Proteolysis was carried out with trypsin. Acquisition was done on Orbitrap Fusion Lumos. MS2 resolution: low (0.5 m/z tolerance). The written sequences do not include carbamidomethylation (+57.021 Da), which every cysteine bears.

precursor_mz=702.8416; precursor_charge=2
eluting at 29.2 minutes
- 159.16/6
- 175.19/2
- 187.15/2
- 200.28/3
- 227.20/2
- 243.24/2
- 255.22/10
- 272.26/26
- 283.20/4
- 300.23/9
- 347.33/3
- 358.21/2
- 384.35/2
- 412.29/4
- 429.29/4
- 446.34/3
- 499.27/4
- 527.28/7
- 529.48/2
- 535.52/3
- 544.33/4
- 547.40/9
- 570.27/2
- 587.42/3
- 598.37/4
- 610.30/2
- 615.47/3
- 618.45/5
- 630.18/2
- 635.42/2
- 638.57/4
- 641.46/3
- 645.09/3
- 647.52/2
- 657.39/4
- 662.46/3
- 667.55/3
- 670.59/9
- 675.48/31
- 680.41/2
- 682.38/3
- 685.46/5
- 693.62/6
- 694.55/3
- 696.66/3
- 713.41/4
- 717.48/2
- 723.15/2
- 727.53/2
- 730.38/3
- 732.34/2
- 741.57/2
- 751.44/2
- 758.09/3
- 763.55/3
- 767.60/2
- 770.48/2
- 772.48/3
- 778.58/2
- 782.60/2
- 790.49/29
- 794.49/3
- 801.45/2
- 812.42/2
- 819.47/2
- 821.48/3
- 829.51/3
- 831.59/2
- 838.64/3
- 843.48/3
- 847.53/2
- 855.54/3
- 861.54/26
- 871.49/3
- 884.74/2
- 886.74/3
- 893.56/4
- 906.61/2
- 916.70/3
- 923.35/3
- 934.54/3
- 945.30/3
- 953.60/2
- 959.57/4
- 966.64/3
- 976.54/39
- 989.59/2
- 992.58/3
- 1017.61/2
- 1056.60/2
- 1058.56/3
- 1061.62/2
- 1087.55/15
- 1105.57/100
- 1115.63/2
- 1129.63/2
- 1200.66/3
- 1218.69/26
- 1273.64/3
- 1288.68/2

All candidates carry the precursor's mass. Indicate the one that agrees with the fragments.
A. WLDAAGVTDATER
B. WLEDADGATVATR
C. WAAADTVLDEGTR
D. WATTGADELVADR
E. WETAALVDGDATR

The answer is B.

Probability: 99%
Explained peaks: 1105.57 y11, 976.54 y10, 675.48 y7, 790.49 y8, 861.54 y9, 1218.69 y12, 272.26 a2, 1087.55 y11-H2O, 300.23 b2, 547.40 y5, 618.45 y6, 544.33 b4, 347.33 y3, 615.47 b5, 446.34 y4, 843.48 y9-H2O, 772.48 y8-H2O, 1200.66 y12-H2O, 1058.56 b10, 730.38 b6, 587.42 a5, 175.19 y1, 1129.63 b11, 529.48 y5-H2O